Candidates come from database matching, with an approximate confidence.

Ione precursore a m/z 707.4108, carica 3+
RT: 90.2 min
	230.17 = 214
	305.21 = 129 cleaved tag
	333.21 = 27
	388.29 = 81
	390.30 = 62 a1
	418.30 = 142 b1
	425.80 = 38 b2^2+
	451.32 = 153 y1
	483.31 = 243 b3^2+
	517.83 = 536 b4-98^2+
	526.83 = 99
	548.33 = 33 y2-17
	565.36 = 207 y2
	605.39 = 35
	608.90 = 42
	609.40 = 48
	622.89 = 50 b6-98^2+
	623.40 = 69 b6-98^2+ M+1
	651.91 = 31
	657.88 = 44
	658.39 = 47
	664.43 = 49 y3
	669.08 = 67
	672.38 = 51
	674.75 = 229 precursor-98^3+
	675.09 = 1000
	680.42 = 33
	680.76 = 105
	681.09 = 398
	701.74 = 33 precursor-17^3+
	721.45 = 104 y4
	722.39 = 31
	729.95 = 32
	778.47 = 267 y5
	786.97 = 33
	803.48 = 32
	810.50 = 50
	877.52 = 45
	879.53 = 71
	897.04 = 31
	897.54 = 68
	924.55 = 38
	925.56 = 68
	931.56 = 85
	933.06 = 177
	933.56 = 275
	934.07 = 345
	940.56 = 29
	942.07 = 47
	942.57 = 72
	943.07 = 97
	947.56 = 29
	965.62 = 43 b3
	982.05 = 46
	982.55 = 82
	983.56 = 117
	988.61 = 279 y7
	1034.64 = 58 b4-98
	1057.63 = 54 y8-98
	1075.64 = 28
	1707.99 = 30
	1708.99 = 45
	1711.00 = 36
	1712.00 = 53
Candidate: (+304.21)-IK(+304.21)DS(+79.97)PLGGVNK(+304.21) - high
Modified residues: a TMTpro tag on the N-terminus, a TMTpro tag on K2, phosphorylation on S4 and a TMTpro tag on K11
Molecular formula: C73[13C]21H162N17[15N]6O28P
Theoretical neutral mass: 2119.2224 Da
Matched intensity: 39%
Backbone bonds with an ion: 9 of 10
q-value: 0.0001
Precursor neutral mass: 2119.211 Da

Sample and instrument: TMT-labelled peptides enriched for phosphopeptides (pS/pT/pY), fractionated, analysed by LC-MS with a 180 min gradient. The sample: fraction: 7. Digestion was done with trypsin. Fragmentation | HCD.